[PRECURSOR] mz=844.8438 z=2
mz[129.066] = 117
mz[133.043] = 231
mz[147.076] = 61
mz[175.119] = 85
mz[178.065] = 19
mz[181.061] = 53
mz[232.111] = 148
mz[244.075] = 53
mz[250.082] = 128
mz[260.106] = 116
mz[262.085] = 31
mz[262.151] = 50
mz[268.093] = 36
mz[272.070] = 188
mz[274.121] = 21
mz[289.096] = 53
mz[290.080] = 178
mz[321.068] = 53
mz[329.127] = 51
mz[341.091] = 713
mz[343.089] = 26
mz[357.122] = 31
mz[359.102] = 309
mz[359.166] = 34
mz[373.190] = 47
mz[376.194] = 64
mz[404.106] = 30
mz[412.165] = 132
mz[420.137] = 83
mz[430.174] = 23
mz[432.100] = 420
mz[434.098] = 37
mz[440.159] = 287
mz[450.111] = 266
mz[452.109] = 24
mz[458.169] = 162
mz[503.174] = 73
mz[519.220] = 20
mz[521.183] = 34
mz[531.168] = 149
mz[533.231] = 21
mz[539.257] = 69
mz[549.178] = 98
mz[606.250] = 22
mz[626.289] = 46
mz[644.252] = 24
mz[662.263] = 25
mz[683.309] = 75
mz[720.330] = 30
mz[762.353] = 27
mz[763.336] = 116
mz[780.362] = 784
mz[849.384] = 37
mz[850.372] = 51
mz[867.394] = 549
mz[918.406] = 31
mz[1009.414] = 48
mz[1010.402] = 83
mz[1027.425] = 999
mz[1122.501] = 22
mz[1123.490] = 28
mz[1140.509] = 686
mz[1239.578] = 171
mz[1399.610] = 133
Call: EC[+57.0215]C[+57.0215]VIC[+57.0215]SPGSYNSR (prob. 99%)
PTMs: carbamidomethylation on C2, carbamidomethylation on C3 and carbamidomethylation on C6; Formula: C66H105N21O25S3; Monoisotopic mass: 1687.6753 Da; Precursor error: -1.3 ppm; From protein: Zona pellucida binding protein (ZPBP, A0AC11BD33); Residues: 317-330; Protein's organism: Ovis aries; Peptide ends: one end was not made by the enzyme
Interpreted peaks: {"immonium C(cam)": 133.043, "y1": 175.119, "int(C[+57.0215]V-CO)": 232.111, "int(C[+57.0215]V)": 260.106, "a2": 262.085, "y2": 262.151, "b2-H2O": 272.070, "int(IC[+57.0215])": 274.121, "b2": 290.080, "int(C[+57.0215]C[+57.0215])": 321.068, "y3-NH3": 359.166, "int(C[+57.0215]VI)": 373.190, "y3": 376.194, "int(C[+57.0215]C[+57.0215]V)": 420.137, "b3-H2O": 432.100, "b3": 450.111, "int(PGSYN)": 519.220, "a4": 521.183, "b4-H2O": 531.168, "y4": 539.257, "b4": 549.178, "int(PGSYNS)": 606.250, "y5": 626.289, "b5-H2O": 644.252, "b5": 662.263, "y6": 683.309, "y7-H2O": 762.353, "y7-NH3": 763.336, "y7": 780.362, "y8-H2O": 849.384, "y8-NH3": 850.372, "y8": 867.394, "y9-H2O": 1009.414, "y9-NH3": 1010.402, "y9": 1027.425, "y10-H2O": 1122.501, "y10-NH3": 1123.490, "y10": 1140.509, "y11": 1239.578, "y12": 1399.610}

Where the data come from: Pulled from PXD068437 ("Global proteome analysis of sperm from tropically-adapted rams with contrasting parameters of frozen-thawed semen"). Organism(s): Ovis aries. Conditions of this sample: strain: hair sheep. The protein sample was treated with trypsin for digestion. Measurements were performed with Q Exactive Plus as the instrument.